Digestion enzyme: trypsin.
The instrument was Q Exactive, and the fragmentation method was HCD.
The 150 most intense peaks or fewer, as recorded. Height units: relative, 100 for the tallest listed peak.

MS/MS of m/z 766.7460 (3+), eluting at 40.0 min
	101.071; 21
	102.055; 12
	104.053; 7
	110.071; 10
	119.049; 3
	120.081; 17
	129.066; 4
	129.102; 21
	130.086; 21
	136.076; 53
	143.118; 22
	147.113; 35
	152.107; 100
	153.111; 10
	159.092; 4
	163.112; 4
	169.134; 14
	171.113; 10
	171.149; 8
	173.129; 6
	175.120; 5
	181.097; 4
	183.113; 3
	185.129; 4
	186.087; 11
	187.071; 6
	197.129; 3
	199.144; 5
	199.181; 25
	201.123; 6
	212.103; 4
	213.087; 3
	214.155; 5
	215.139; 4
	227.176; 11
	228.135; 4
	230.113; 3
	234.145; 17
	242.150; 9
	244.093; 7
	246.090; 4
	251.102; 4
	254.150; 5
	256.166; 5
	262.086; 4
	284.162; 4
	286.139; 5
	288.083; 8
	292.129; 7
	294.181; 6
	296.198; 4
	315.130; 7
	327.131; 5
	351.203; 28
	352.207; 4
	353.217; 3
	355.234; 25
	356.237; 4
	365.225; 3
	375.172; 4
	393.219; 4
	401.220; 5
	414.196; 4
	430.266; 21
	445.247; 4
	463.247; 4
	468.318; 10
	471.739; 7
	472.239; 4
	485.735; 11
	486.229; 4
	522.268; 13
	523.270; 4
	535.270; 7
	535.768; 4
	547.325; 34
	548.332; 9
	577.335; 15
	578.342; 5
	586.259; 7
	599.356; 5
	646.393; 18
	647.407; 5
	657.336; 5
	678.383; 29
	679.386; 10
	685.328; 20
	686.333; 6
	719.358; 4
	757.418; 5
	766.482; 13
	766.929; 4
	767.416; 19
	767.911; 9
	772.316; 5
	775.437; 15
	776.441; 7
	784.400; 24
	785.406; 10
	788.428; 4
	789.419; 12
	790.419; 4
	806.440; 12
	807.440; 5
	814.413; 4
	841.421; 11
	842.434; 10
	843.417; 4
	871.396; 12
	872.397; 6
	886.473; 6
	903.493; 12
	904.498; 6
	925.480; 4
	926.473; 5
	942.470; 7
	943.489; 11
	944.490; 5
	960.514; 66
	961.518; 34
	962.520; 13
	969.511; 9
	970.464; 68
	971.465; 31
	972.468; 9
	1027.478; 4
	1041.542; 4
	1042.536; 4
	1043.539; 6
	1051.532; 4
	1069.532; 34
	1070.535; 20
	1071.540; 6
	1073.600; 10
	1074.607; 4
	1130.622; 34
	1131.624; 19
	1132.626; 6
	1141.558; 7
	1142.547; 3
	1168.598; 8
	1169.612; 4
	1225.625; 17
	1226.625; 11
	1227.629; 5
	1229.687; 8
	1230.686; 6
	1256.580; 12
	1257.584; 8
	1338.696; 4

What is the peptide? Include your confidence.
VVGHEYVGEVVGIGQEVK(cr)GFK
Probability: 90%

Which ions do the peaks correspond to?
147.11 (y1 +K), 294.18 (y2 +F), 351.20 (y3 +G), 547.33 (y4 +K(cr)), 646.39 (y5 +V), 775.44 (y6 +E), 903.49 (y7 +Q), 960.51 (y8 +G), 1073.60 (y9 +I), 1130.62 (y10 +G), 1229.69 (y11 +V), 199.14 (b2 +VV), 256.17 (b3 +G), 522.27 (b5 +HE), 685.33 (b6 +Y), 784.40 (b7 +V), 841.42 (b8 +G), 970.46 (b9 +E), 485.74 (b9++), 1069.53 (b10 +V), 535.27 (b10++), 1168.60 (b11 +V), 1225.63 (b12 +G), 1338.70 (b13 +I), 129.10 (y1-H2O), 130.09 (y1-NH3), 757.42 (y6-H2O), 886.47 (y7-NH3), 943.49 (y8-NH3), 1041.54 (y19-H2O++), 171.15 (a2), 657.34 (a6), 942.47 (a9), 143.12 (internal GI-CO), 171.11 (internal GI), 186.09 (internal GQ), 187.07 (internal GE), 228.14 (internal GIG), 254.15 (internal K(cr)G), 286.14 (internal VGE), 296.20 (internal VK(cr)), 315.13 (internal GQE), 353.22 (internal VK(cr)G), 401.22 (internal K(cr)GF), 414.20 (internal GQEV), 101.07 (immonium Q), 102.06 (immonium E), 110.07 (immonium H), 120.08 (immonium F), 136.08 (immonium Y), 352.21 (y3 iso1), 523.27 (b5 iso1), 535.77 (b10++ iso1), 548.33 (y4 iso1), 686.33 (b6 iso1), 776.44 (y6 iso1), 785.41 (b7 iso1), 904.50 (y7 iso1), 944.49 (y8-NH3 iso1), 961.52 (y8 iso1), 962.52 (y8 iso2), 971.47 (b9 iso1), 972.47 (b9 iso2), 1070.54 (b10 iso1), 1071.54 (b10 iso2), 1074.61 (y9 iso1), 1131.62 (y10 iso1), 1132.63 (y10 iso2), 1169.61 (b11 iso1), 1226.63 (b12 iso1), 1227.63 (b12 iso2), 1230.69 (y11 iso1)

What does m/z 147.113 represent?
The ion at m/z 147.113 is y1, corresponding to the last residue (K), charge 1+.

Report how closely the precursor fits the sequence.
The error is +4.6 ppm relative to the theoretical m/z of 766.7425.